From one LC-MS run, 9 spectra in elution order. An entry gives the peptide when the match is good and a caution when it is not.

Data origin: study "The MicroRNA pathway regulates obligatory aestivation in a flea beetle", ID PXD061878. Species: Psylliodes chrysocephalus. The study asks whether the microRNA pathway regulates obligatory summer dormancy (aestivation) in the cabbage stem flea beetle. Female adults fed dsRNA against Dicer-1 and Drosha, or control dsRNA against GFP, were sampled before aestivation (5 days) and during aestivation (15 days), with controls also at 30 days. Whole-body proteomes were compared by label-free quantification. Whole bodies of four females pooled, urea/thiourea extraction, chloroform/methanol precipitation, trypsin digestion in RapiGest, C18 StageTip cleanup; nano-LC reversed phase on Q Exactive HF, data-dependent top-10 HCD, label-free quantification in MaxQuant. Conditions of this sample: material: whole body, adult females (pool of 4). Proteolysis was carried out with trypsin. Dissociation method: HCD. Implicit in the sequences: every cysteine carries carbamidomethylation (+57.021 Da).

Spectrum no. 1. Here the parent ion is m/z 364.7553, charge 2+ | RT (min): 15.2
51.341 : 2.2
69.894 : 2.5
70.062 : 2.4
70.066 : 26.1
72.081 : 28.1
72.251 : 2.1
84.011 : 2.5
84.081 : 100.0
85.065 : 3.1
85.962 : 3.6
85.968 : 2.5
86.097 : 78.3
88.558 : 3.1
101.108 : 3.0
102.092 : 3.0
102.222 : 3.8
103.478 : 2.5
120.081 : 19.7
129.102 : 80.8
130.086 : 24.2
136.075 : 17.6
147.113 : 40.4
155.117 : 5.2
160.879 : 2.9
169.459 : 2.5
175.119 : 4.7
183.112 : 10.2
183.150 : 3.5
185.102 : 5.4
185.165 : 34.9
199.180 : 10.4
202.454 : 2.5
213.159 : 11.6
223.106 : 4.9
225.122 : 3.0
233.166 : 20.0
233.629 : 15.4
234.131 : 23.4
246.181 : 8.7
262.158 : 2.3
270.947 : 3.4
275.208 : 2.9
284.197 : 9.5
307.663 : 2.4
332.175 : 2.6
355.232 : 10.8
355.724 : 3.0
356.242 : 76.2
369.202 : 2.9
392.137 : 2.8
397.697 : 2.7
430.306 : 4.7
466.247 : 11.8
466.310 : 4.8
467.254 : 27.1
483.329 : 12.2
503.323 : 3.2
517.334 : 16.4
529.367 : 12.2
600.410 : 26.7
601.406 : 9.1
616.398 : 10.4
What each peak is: 147.113 = y1+ +K, 246.181 = y2+ +V, 430.306 = y4+ +LA, 529.367 = y5+ +V, 600.410 = y6+ +A, 483.329 = b5+, 129.102 = y1-H2O+, 130.086 = y1-NH3+, 183.112 = b2-NH3+, 466.310 = b5-NH3+, 233.166 = b5-H2O++, 101.108 = a1+, 356.242 = p-NH3++, 284.197 = internal AVL, 355.232 = internal AVLA, 72.081 = V immonium, 84.081 = K-NH3 immonium, 86.097 = L/I immonium
Peptide: KAVLAVK, probability 0.65; KAIVAVK, probability 0.10
Different peptides fit this precursor.

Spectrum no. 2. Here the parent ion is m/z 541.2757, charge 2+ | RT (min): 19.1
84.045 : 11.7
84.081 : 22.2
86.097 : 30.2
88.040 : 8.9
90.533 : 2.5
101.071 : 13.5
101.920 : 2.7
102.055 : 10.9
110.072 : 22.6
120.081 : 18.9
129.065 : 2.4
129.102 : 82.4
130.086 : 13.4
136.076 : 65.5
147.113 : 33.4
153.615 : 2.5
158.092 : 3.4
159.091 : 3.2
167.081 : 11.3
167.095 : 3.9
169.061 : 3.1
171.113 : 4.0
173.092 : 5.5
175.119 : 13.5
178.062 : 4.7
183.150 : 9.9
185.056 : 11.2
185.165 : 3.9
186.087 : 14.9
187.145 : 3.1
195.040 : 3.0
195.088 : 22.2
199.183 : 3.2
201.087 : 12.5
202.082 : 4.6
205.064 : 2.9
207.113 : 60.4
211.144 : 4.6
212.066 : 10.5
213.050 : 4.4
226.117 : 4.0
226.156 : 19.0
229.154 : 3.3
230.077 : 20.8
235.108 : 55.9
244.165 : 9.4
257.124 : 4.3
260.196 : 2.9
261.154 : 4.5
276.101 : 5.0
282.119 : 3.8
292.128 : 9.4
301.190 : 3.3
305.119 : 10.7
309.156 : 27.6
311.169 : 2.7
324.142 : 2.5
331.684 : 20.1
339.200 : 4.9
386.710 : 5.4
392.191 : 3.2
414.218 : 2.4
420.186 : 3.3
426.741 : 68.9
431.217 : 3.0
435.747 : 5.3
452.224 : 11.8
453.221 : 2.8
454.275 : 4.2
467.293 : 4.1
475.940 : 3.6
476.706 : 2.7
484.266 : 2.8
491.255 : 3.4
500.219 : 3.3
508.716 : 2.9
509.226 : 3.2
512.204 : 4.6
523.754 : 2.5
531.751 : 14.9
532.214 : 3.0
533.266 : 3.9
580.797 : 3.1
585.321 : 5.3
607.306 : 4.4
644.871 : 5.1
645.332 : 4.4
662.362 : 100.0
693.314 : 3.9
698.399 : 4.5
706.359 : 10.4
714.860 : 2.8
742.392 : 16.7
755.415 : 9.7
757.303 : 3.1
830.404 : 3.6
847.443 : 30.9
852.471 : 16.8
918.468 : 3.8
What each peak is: 147.113 = y1+ +K, 454.275 = y4+ +HAV, 585.321 = y5+ +M, 698.399 = y6+ +I, 755.415 = y7+ +G, 852.471 = y8+ +P, 426.741 = y8++, 230.077 = b2+ +DN, 129.102 = y1-H2O+, 130.086 = y1-NH3+, 229.154 = y2-NH3+, 212.066 = b2-H2O+, 213.050 = b2-NH3+, 88.040 = a1+, 202.082 = a2+, 84.081 = K-NH3 immonium, 86.097 = L/I immonium, 110.072 = H immonium
Peptide: DNPGIMHAVK, probability 0.90
Mods: none; Formula: C46H76N14O14S; Mass error: -1.6 ppm; Share of listed intensity explained: 31%; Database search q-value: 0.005; Order not shown by the fragments: D1-N2, H7-V9

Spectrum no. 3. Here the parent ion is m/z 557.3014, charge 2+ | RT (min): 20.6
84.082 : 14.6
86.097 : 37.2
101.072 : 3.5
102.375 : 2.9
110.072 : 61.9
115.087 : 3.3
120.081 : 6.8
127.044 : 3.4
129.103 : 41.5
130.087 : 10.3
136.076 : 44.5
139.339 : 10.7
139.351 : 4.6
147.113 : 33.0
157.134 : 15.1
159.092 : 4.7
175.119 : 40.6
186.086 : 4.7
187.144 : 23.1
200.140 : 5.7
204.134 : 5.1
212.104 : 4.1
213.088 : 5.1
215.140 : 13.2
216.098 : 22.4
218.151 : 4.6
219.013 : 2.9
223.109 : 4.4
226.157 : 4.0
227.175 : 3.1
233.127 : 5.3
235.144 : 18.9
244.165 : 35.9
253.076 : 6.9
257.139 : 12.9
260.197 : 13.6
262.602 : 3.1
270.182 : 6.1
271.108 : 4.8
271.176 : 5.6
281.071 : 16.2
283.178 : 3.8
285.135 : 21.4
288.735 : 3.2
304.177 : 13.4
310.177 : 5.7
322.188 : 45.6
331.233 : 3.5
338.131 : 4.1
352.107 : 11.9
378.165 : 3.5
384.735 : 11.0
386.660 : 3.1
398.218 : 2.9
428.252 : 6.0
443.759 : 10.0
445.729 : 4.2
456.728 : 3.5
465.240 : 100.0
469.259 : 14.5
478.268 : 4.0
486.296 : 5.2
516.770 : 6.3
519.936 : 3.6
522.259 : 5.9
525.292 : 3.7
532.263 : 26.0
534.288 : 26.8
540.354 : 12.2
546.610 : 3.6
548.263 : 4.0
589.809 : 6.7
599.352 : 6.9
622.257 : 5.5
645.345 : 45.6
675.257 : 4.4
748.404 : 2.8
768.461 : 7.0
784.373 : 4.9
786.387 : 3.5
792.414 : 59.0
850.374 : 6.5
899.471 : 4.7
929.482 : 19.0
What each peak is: 175.119 = y1+ +R, 532.263 = y4+ +GHY, 645.345 = y5+ +I, 792.414 = y6+ +F, 929.482 = y7+ +H, 465.240 = y7++, 322.188 = b3+ +AIH, 469.259 = b4+ +F, 456.728 = y7-NH3++, 304.177 = b3-H2O+, 157.134 = a2+, 257.139 = internal HF-CO, 285.135 = internal HF, 398.218 = internal IHF, 86.097 = L/I immonium, 110.072 = H immonium, 120.081 = F immonium, 136.076 = Y immonium
Peptide: AIHFIGHYR, probability 0.75

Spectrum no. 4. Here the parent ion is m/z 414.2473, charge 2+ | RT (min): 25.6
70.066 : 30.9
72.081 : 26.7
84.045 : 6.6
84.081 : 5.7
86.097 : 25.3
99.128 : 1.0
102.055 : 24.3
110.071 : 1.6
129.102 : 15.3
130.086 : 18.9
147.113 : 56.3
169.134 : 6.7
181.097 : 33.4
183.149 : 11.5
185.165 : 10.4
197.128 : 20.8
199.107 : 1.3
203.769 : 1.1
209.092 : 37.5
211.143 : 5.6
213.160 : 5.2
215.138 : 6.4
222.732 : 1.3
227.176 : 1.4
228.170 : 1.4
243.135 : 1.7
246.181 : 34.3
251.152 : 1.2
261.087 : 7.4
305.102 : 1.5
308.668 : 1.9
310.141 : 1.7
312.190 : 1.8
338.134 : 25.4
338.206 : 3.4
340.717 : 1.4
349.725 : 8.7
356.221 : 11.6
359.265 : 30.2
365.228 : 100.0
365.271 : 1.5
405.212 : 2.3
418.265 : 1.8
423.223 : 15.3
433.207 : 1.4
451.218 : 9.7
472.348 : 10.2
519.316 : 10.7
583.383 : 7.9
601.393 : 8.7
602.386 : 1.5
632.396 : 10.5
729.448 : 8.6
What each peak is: 147.113 = y1+ +K, 246.181 = y2+ +V, 359.265 = y3+ +L, 472.348 = y4+ +I, 601.393 = y5+ +E, 349.725 = y6++ +P, 129.102 = y1-H2O+, 130.086 = y1-NH3+, 228.170 = y2-H2O+, 583.383 = y5-H2O+, 340.717 = y6-H2O++, 209.092 = b2-H2O+, 338.134 = b3-H2O+, 451.218 = b4-H2O+, 102.055 = a1+, 199.107 = a2+, 185.165 = internal LV-CO, 213.160 = internal LV, 215.138 = internal EI-CO, 227.176 = internal IL, 243.135 = internal EI, 338.206 = internal EIL-H2O, 356.221 = internal EIL, 70.066 = P immonium, 72.081 = V immonium, 84.045 = E-H2O immonium, 84.081 = K-NH3 immonium, 86.097 = L/I immonium
Peptide: EPEILVK, probability 0.98
Mods: none; Formula: C38H66N8O12; Mass error: +0.0 ppm; Share of listed intensity explained: 63%; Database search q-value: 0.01; Order not shown by the fragments: none

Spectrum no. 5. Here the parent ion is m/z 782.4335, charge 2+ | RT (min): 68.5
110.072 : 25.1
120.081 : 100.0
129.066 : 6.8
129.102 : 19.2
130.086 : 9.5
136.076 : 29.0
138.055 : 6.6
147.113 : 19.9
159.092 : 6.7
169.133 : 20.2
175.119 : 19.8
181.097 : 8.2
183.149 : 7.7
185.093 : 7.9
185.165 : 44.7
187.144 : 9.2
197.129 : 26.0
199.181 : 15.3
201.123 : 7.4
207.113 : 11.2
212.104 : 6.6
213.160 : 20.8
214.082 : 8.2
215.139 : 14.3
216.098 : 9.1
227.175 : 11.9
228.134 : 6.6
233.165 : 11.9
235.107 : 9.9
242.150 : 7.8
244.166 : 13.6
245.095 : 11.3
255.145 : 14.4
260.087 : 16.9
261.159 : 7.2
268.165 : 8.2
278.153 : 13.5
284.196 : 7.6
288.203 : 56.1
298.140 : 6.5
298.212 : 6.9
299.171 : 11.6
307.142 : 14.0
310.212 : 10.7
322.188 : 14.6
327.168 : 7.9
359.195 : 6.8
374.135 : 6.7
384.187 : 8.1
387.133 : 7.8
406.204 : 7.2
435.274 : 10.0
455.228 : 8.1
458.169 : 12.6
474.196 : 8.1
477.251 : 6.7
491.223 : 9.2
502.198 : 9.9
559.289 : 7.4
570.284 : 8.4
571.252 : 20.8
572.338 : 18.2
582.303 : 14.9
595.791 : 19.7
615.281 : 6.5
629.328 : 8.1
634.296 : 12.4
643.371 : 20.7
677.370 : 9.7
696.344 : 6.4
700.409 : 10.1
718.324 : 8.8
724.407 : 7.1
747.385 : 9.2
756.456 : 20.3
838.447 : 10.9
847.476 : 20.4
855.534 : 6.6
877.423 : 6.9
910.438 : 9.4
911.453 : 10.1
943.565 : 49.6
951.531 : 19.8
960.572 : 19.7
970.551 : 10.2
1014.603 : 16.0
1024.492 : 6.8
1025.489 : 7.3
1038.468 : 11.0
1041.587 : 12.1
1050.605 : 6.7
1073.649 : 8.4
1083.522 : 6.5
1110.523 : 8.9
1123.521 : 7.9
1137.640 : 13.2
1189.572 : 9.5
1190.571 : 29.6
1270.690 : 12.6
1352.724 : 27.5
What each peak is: 147.113 = y1+ +K, 307.142 = y2+ +C, 406.204 = y3+ +V, 477.251 = y4+ +A, 677.370 = y6+ +SL, 847.476 = y8+ +GI, 960.572 = y9+ +L, 1073.649 = y10+ +I, 491.223 = b5+, 129.102 = y1-H2O+, 130.086 = y1-NH3+, 474.196 = b5-NH3+, 278.153 = a3+, 120.081 = F immonium
Peptide: FGTNAILGISLAVCK, probability 0.90
Mods: only the fixed ones; Formula: C70H118N18O20S; Mass error: +2.2 ppm; Share of listed intensity explained: 19%; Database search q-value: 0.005; Order not shown by the fragments: F1-A5, G8-I9, S10-L11
Likely also present: VLGGTSVLNAMLYVK/2 at m/z 782.94, with 213.160 = b2+, 724.407 = y6+, 838.447 = y7+, 951.531 = y8+, 1050.605 = y9+, 1137.640 = y10+, 1352.724 = y13+

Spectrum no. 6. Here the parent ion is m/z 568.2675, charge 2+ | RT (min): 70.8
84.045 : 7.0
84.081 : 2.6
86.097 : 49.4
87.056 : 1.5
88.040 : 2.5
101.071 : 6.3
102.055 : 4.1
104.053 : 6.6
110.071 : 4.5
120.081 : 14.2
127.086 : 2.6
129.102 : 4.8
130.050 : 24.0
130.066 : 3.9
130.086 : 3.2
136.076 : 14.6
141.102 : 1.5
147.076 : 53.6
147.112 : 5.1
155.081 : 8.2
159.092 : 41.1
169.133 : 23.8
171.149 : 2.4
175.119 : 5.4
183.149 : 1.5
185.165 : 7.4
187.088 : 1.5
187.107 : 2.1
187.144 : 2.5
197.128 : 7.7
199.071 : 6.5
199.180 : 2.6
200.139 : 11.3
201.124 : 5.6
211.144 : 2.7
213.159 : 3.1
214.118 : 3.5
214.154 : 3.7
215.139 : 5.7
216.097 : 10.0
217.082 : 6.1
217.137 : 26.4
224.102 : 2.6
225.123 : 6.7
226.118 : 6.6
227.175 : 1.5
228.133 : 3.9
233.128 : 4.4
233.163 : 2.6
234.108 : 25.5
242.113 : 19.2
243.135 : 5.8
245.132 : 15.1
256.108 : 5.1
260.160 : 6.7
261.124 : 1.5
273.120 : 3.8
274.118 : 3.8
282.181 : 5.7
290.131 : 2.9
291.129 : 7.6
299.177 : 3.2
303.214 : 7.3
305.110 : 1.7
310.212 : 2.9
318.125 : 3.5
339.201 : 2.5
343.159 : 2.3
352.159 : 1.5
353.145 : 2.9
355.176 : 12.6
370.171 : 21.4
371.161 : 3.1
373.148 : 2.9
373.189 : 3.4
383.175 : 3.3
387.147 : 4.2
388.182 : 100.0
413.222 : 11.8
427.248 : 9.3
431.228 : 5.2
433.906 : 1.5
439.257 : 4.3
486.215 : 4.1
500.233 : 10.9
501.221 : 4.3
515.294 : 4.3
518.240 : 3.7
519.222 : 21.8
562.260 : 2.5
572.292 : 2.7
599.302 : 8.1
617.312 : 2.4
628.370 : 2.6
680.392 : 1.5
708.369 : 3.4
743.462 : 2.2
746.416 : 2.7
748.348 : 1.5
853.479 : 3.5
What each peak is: -
Peptide: no reliable match

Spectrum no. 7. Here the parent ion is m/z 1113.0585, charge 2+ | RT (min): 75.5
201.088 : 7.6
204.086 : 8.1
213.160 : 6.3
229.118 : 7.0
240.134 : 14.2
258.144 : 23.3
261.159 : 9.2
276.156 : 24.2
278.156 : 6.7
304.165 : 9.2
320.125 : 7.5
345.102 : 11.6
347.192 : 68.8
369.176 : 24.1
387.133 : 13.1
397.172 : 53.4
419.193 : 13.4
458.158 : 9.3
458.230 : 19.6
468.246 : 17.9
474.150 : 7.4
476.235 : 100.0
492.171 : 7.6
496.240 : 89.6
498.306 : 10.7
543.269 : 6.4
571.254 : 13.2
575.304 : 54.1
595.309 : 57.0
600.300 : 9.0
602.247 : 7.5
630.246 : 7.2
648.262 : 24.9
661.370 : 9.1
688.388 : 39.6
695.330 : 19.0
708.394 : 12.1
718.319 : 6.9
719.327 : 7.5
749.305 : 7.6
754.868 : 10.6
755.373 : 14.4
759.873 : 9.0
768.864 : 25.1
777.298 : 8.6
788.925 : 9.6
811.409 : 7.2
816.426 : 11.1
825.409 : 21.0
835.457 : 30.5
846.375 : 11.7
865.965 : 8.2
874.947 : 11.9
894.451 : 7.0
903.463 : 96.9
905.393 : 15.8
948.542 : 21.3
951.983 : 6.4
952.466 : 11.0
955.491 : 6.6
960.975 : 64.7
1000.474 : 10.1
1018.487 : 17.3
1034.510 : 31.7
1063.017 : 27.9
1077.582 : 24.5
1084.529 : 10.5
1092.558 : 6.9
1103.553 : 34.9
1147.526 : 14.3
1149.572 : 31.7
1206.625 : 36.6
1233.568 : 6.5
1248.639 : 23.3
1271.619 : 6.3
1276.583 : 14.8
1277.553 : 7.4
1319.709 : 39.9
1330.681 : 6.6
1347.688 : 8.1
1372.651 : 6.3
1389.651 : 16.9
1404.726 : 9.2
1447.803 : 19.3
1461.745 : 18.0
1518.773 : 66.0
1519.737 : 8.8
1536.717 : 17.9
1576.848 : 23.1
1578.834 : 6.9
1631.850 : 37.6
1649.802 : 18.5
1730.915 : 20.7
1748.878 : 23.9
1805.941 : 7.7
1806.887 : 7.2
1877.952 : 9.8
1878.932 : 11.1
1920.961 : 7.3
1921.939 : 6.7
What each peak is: -
Peptide: no reliable match

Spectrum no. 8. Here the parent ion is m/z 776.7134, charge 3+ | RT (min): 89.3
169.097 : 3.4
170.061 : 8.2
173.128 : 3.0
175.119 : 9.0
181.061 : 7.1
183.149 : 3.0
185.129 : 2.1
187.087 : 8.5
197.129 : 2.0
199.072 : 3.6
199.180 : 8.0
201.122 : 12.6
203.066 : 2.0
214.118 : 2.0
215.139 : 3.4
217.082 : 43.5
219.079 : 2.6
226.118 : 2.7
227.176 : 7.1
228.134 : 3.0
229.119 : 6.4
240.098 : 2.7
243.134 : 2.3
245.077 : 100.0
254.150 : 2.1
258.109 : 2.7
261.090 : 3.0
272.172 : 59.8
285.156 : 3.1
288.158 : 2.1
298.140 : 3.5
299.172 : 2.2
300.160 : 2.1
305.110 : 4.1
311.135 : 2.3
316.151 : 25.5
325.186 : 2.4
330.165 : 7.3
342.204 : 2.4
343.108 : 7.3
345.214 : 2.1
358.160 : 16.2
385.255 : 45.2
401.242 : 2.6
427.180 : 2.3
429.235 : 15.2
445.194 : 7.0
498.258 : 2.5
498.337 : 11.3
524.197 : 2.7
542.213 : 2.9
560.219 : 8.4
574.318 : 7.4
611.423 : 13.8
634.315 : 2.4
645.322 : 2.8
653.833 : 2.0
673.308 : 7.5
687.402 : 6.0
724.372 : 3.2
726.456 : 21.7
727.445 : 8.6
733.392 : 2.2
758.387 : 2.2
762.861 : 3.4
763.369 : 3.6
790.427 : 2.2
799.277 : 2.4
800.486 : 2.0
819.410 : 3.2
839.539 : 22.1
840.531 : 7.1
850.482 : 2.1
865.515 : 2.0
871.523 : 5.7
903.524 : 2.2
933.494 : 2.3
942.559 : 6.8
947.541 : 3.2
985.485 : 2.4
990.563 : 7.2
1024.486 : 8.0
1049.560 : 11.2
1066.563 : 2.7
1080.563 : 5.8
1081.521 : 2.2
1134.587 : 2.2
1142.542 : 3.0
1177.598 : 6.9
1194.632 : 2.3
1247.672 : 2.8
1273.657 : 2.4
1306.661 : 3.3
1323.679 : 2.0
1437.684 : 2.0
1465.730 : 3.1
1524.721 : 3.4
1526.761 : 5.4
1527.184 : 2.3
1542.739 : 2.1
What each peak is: -
Peptide: no reliable match

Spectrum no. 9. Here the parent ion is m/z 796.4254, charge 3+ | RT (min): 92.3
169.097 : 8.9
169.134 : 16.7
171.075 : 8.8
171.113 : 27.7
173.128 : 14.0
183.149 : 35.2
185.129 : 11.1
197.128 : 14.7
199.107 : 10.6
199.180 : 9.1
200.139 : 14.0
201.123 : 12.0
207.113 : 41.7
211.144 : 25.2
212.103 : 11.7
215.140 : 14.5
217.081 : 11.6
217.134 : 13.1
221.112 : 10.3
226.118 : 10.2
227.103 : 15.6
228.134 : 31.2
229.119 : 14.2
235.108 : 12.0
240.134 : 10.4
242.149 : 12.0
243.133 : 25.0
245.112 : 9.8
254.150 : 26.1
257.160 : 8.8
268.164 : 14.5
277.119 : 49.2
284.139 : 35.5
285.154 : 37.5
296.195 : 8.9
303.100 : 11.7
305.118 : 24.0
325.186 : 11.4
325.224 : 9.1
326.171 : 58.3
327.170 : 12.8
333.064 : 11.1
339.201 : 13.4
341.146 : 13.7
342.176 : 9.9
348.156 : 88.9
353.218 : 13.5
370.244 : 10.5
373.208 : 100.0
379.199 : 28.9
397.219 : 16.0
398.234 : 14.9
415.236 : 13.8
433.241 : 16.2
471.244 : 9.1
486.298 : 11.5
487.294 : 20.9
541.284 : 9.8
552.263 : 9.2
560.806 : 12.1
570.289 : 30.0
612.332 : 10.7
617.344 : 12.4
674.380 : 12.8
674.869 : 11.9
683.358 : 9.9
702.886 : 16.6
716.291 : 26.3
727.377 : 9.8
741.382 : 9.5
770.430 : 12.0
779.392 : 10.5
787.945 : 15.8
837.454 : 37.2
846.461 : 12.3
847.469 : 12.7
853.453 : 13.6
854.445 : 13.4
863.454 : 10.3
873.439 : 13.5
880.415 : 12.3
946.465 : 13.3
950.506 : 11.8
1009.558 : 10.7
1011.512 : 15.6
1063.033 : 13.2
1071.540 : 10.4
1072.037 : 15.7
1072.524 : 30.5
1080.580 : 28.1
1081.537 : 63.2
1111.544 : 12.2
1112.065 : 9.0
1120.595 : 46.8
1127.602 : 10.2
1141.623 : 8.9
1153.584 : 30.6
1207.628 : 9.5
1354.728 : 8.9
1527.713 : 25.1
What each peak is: -
Peptide: none found